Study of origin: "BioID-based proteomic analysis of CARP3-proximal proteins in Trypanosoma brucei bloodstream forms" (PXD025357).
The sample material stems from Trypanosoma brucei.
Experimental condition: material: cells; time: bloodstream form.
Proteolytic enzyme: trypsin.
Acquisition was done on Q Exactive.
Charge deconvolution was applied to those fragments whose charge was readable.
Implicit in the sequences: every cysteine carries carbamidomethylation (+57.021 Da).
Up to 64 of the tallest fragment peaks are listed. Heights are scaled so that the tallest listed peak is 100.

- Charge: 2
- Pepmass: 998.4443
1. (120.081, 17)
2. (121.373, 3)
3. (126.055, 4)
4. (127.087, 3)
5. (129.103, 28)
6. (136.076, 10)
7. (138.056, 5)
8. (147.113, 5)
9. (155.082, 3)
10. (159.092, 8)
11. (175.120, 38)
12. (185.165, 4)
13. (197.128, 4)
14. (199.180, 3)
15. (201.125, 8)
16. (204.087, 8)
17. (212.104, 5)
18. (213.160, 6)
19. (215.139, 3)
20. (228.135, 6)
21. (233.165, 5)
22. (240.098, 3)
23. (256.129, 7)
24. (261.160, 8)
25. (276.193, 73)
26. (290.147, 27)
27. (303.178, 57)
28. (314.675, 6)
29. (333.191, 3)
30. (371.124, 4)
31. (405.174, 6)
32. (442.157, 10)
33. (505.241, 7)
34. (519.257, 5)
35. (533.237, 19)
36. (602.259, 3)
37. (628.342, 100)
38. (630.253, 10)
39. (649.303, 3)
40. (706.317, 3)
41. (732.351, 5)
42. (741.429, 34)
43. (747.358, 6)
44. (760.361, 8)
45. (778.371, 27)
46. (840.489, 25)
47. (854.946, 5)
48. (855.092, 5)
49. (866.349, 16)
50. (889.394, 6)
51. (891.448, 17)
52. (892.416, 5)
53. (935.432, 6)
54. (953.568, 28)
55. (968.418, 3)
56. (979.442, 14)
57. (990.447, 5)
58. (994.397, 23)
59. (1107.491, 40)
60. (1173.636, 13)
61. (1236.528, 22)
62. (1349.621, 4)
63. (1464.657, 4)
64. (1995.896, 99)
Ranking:
* PGTNYNLEIQCGMIDDR (prob. 0.99)
Mods: only the fixed ones
Chemical formula: C82H130N24O30S2
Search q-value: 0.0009
Protein's organism: Trypanosoma brucei
What each peak is:
* 1995.896 = p
* 1107.491 = y9
* 175.120 = y1
* 290.147 = y2
* 994.397 = y8
* 1236.528 = y10
* 533.237 = b5
* 866.349 = y7
* 136.076 = imm(Y)
* 630.253 = b6-NH3
* 760.361 = b7
* 505.241 = a5
* 256.129 = b3
* 228.135 = a3
* 889.394 = b8
* 405.174 = y3
* 1349.621 = y11
* 127.087 = a2
* 706.317 = y6
* 155.082 = b2
* 649.303 = y5